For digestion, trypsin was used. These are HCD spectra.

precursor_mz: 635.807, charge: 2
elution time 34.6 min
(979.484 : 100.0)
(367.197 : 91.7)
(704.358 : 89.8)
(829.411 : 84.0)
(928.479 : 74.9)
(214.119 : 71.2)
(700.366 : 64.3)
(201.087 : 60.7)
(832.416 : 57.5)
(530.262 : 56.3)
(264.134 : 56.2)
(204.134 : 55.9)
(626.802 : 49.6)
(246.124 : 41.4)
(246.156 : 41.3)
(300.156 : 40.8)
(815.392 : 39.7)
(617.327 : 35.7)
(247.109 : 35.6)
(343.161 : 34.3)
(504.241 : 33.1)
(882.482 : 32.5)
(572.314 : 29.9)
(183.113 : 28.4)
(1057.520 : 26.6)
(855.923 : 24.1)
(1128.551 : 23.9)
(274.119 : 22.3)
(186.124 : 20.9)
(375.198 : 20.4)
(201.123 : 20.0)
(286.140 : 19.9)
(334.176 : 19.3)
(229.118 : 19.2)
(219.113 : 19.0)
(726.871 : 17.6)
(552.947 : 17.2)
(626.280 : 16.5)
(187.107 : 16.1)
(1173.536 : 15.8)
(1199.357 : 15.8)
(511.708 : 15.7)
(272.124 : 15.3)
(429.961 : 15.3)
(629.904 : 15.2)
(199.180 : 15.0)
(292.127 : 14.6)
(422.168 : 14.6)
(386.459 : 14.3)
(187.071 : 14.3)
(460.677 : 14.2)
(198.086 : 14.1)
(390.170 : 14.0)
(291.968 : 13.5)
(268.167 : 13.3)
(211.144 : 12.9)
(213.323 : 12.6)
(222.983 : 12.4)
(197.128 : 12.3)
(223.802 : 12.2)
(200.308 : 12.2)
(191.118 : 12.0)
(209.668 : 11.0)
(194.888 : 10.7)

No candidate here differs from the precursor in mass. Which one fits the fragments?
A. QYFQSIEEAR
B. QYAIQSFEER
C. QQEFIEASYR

Choose A, QYFQSIEEAR. How many b and y ions does each candidate match? 8 for A, 2 for B and 0 for C.

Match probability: 99%
Ion assignments: y8 (979.484); y6 (704.358); y7 (832.416); a2 (264.134); parent-18^2 (626.802); y2 (246.156); y7-17 (815.392); y5 (617.327); y4 (504.241); b2-18 (274.119); y3 (375.198); b2 (292.127); b3-17 (422.168)